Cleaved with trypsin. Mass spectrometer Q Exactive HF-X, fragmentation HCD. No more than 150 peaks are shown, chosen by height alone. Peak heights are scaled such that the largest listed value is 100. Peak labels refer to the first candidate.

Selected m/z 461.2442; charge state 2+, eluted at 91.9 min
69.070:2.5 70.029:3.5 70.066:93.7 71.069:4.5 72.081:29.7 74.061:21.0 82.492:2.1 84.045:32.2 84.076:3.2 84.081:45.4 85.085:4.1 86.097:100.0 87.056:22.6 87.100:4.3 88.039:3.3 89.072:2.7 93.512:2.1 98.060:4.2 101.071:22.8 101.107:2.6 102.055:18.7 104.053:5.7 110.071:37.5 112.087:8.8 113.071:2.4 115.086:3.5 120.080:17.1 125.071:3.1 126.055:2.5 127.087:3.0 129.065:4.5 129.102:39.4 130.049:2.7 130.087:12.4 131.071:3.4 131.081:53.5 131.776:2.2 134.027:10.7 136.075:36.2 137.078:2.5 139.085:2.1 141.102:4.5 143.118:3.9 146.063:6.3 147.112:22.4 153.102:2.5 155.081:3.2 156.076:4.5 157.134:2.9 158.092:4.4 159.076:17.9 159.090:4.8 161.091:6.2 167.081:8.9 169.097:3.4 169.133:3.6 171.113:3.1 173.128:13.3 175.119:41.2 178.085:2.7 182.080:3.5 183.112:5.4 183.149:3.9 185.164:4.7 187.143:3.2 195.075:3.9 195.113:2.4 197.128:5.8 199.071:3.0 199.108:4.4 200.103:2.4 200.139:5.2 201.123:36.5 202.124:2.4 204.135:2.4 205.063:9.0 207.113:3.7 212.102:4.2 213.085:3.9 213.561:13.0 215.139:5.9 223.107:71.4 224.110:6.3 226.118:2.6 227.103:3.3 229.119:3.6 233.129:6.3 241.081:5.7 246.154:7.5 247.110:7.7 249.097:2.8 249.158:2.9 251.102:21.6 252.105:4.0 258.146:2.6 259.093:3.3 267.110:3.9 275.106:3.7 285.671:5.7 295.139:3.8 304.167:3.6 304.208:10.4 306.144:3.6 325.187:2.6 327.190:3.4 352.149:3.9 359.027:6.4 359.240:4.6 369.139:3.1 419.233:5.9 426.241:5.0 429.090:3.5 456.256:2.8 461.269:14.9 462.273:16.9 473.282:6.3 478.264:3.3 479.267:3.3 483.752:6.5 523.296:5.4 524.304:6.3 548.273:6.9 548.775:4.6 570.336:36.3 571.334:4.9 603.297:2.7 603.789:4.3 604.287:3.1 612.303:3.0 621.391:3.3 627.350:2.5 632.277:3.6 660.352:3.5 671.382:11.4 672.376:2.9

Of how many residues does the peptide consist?
8 residues in total.

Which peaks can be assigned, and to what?
70.066 is imm(P), 71.069 is imm(P) isotope, 74.061 is imm(T), 86.097 is imm(L/I), 87.056 is imm(N), 87.100 is imm(L/I) isotope, 112.087 is imm(R-NH3), 136.075 is imm(Y), 137.078 is imm(Y) isotope, 158.092 is y1-NH3, 175.119 is y1, 223.107 is a2, 224.110 is a2 isotope, 246.154 is y2, 251.102 is b2, 252.105 is b2 isotope, 285.671 is y5++, 325.187 is int. PNL, 327.190 is y6-H2O++, 352.149 is b3, 359.240 is y3, 456.256 is y4-NH3, 473.282 is y4, 570.336 is y5, 571.334 is y5 isotope, 671.382 is y6

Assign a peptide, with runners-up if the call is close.
1. SYTPNLAR [99%]

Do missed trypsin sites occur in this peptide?
Zero.